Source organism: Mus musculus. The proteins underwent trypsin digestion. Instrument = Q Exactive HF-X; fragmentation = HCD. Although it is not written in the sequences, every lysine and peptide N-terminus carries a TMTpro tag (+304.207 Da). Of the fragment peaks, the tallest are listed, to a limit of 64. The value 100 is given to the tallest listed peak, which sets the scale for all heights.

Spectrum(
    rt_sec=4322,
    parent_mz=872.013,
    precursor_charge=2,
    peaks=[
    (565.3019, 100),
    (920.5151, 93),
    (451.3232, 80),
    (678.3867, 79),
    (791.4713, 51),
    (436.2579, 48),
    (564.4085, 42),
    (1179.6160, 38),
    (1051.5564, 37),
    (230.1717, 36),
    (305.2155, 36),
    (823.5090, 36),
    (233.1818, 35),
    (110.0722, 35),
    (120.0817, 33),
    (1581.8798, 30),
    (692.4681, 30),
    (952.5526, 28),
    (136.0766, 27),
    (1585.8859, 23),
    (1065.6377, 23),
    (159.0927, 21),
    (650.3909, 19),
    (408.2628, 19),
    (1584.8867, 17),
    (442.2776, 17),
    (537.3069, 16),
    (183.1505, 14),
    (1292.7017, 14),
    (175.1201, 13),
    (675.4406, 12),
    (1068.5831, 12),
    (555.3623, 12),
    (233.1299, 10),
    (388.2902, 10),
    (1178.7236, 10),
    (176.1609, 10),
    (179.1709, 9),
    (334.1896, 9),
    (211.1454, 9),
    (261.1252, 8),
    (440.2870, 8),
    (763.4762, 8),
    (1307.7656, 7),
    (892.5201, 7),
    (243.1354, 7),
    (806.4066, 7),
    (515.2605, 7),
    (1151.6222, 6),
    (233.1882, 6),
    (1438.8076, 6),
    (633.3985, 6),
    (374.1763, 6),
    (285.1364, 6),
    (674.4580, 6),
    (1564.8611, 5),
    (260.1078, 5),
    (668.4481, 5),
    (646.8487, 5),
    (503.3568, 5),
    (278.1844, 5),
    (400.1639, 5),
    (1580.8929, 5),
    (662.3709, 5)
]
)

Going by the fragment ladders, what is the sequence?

Neutral mass 1742.011 Da (precursor m/z 872.013, 2+).

y ions: C-terminus first, starting mass water plus a proton (19.018):
y1 451.3232: +432.3054 = K(+304.21)
y2 564.4085: +113.0853 = L/I
y3 692.4681: +128.0596 = Q
y4 823.5090: +131.0409 = M
y5 952.5526: +129.0436 = E
y6 1065.6377: +113.0851 = L/I
y7 1178.7236: +113.0859 = L/I
y8 1307.7656: +129.0420 = E
From the last y ion up to MH+: 435.25 = M with the terminal +304.21

Beginning at a proton (1.007), read the b ions from the N-terminus:
b1 436.2579: +435.2506 = M with the terminal +304.21
b2 565.3019: +129.0440 = E
b3 678.3867: +113.0848 = L/I
b4 791.4713: +113.0846 = L/I
b5 920.5151: +129.0438 = E
b6 1051.5564: +131.0413 = M
b7 1179.6160: +128.0596 = Q
b8 1292.7017: +113.0857 = L/I
What is left from the last b ion to MH+ less water: 432.31 = K(+304.21)

The matched peptide reads MEILEMQLK and has a calculated mass of 1741.997 Da. Caveat: nothing in these steps tells L from I.

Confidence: confident
Fragment matches: b2 = 565.3019; b5 = 920.5151; y1 = 451.3232; b3 = 678.3867; b4 = 791.4713; b1 = 436.2579; y2 = 564.4085; b7 = 1179.6160; b6 = 1051.5564; tag ion = 305.2155; y4 = 823.5090; y3 = 692.4681; y5 = 952.5526; y6 = 1065.6377; a3 = 650.3909; a1 = 408.2628; a2 = 537.3069; b8 = 1292.7017; y3-17 = 675.4406; y7 = 1178.7236; a4 = 763.4762; y8 = 1307.7656; a5 = 892.5201; int. EI = 243.1354; a7 = 1151.6222; int. LEM = 374.1763; y3-18 = 674.4580; int. MQ = 260.1078